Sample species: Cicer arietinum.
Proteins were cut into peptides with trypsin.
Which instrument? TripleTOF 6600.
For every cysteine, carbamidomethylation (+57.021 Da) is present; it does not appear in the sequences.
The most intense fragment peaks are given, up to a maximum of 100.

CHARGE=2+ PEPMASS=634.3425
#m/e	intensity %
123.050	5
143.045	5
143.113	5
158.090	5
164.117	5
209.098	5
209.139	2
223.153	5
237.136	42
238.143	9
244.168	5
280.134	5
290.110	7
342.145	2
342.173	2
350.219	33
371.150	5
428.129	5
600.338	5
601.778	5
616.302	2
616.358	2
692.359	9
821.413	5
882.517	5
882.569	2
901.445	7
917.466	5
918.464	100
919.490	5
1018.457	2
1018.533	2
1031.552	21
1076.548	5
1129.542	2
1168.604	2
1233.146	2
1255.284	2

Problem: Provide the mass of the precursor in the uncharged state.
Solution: 1266.670 Da, which is the difference m/z − 1.00728 multiplied by 2.

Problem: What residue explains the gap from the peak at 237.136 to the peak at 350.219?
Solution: Here the gap is 113.083, a match for leucine or isoleucine (L/I) with its residue mass of 113.084.

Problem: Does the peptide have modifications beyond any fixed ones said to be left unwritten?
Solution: No modification to report.

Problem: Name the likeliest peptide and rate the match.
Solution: VHIPEFLEQR
Probability: 0.99

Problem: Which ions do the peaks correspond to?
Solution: 692.359 (y5), 821.413 (y6), 918.464 (y7), 1031.552 (y8), 1168.604 (y9), 237.136 (b2), 350.219 (b3), 158.090 (y1-17), 901.445 (y7-17), 1076.548 (b9-17), 209.139 (a2)

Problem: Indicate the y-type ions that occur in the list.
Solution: y5, y6, y7, y8 and y9.